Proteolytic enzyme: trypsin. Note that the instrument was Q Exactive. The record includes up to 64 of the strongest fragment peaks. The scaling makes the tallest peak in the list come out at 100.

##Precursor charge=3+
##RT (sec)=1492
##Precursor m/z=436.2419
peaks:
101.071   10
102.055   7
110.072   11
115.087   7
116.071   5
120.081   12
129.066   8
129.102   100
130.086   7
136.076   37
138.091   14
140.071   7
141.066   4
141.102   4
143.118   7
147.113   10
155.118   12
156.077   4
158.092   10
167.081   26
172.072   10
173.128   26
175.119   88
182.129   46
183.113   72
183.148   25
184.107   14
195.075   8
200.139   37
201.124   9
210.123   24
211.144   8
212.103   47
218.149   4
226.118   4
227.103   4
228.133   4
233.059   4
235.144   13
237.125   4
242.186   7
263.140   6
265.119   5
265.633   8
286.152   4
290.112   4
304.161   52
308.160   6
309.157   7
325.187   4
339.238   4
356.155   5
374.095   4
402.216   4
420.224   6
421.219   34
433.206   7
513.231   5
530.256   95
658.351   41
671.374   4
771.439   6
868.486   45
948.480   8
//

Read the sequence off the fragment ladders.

The precursor is at m/z 436.2419, its charge is 3+, and its neutral mass is 1305.704 Da.

y fragments, read from the C-terminus, starting with one water and one proton (19.018):
y1 175.119: +156.101 = R
y2 304.161: +129.042 = E
y3 433.206: +129.045 = E
y4 530.256: +97.050 = P
y5 658.351: +128.095 = K
y6 771.439: +113.088 = L/I
y7 868.486: +97.047 = P
What remains between the final y ion and the whole peptide (MH+)? 438.23 = a stretch that the mass alone does not identify

b fragments, read from the N-terminus, starting with one proton (1.007):
b2 228.133: +227.126 = a gap (could be A + R, or L/I + N, or Q + V, in either order)
b3 325.187: +97.054 = P

The complement of y 868.486 lies 114.05 from b 325.187: N

The steps fix <227.126>PNPLKPEER, where a mass stands for residues that they leave open. I and L are not distinguished.

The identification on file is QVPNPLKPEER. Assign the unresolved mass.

227.126 Da is QV, whose residues add up to 227.127.
Whole peptide: calculated 1305.704 Da, measured 1305.704.

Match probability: 0.99
Assigned peaks:
- y1, 175.119
- y2, 304.161
- y3, 433.206
- y4, 530.256
- y4(2+), 265.633
- y5, 658.351
- y6, 771.439
- y7, 868.486
- b2, 228.133
- b3, 325.187
- y1-NH3, 158.092
- y2-H2O, 286.152
- y4-NH3, 513.231
- b2-H2O, 210.123
- b3-NH3, 308.160
- b4-H2O, 421.219
- a1, 101.071
- a2, 200.139
- internal-PL-CO, 183.148
- internal-PN-CO, 184.107
- internal-PL, 211.144
- internal-PN, 212.103
- internal-PE, 227.103
- internal-LK, 242.186
- internal-PNP, 309.157
- internal-PLK, 339.238
- immonium E, 102.055